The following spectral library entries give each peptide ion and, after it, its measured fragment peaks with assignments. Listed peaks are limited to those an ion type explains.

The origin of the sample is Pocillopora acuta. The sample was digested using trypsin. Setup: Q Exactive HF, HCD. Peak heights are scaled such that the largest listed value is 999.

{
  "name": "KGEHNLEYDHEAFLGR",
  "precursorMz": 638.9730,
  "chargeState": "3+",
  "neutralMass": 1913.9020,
  "mass": [136.076, 158.094, 175.119, 187.072, 200.139, 228.134, 232.140, 239.114, 267.109, 345.225, 415.219, 492.292, 563.329, 603.277, 612.273, 632.973, 633.301, 676.791, 692.374, 732.350, 800.872, 808.388, 829.421, 893.908, 894.404, 944.456, 971.472, 1086.486, 1090.490, 1236.559],
  "rel_int": [986, 118, 453, 109, 121, 136, 119, 111, 179, 149, 423, 278, 999, 152, 224, 249, 545, 326, 732, 274, 202, 206, 281, 211, 270, 351, 123, 605, 118, 138],
  "label": ["Imm-Y", "y1-17", "y1", "internal GE", "internal NL-28", "internal NL", "y2", "internal EH-28", "internal EH", "y3", "y7^2+", "y4", "y5", "b10-18^2+", "b10^2+", "precursor-18^3+", "precursor-17^3+", "b11^2+", "y6", "y12^2+", "y13^2+", "b7", "y7", "y15^2+", "y15^2+ M+1", "y8", "b8", "b9", "y9-17", "y10"]
}
Assignment confidence: confident